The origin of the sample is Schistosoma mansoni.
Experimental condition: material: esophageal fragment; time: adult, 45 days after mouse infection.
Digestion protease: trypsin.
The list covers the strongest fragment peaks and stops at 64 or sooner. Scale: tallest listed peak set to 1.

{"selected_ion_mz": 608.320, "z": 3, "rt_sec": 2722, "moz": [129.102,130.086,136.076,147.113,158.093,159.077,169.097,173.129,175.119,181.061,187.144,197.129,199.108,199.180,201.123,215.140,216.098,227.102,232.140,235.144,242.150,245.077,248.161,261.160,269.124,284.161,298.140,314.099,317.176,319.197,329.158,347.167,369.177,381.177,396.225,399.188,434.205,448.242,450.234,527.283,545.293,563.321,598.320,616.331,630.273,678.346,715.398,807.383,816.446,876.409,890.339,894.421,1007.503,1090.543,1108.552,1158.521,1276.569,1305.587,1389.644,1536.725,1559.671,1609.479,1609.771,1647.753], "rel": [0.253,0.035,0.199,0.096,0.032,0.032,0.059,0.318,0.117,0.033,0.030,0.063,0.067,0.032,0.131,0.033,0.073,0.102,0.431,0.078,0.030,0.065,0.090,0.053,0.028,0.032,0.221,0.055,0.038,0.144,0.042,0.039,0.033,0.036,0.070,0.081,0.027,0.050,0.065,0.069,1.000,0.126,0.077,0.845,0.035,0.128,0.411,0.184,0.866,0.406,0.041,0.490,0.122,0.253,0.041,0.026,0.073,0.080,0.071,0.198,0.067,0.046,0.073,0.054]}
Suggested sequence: KSSFIDESITVAPEATK (confident, 99%)
Modifications: none; Theoretical neutral mass: 1821.9360 Da; Protein: LIM zinc-binding domain-containing protein (A0A3Q0KKZ5); Protein positions: 191-207; Organism: Schistosoma mansoni; Observed mass: 1821.938 Da; Stretches of unproven order: K1-F4
Identified fragments: 147.11 y_1+; 248.16 y_2+; 319.20 y_3+; 448.24 y_4+; 545.29 y_5+; 616.33 y_6+; 715.40 y_7+; 816.45 y_8+; 450.23 b_4+; 563.32 b_5+; 678.35 b_6+; 807.38 b_7+; 894.42 b_8+; 1007.50 b_9+; 1108.55 b_10+; 129.10 y_1-H2O+; 130.09 y_1-NH3+; 527.28 y_5-H2O+; 598.32 y_6-H2O+; 199.11 b_2-NH3+; 876.41 b_8-H2O+; 1090.54 b_10-H2O+; 169.10 internal AP; 173.13 internal SI-CO; 187.14 internal IT-CO; 197.13 internal IT-H2O; 201.12 internal SI; 215.14 internal IT; 227.10 internal PE; 245.08 internal DE; 261.16 internal FI; 298.14 internal APE; 369.18 internal APEA; 399.19 internal PEAT